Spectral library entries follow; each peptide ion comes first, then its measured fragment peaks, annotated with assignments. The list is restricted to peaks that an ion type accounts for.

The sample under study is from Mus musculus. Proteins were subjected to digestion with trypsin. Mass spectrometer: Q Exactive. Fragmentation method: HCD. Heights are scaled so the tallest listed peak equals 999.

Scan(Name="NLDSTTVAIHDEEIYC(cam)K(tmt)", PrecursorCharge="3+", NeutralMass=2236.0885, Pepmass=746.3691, ions=[(110.071, 325, "imm(H)"), (136.075, 139, "imm(Y)"), (173.128, 34, "int TV-CO"), (183.112, 306, "int TV-H2O"), (200.139, 999, "a2+"), (201.123, 86, "int TV"), (203.065, 42, "int DS"), (211.107, 168, "b2-NH3+"), (228.133, 253, "b2+"), (230.169, 185, "tag ion"), (251.149, 46, "int IH"), (253.092, 161, "int HD"), (272.159, 61, "int TVA"), (326.133, 44, "b3-NH3+"), (343.160, 59, "b3+"), (376.274, 209, "y1+"), (382.134, 42, "int HDE"), (511.177, 91, "int HDEE"), (536.305, 309, "y2+"), (661.814, 94, "y8++"), (699.367, 308, "y3+"), (812.451, 107, "y4+"), (941.495, 60, "y5+"), (1070.536, 86, "y6+"), (1185.562, 127, "y7+"), (1322.621, 115, "y8+")])
Match confidence: 99%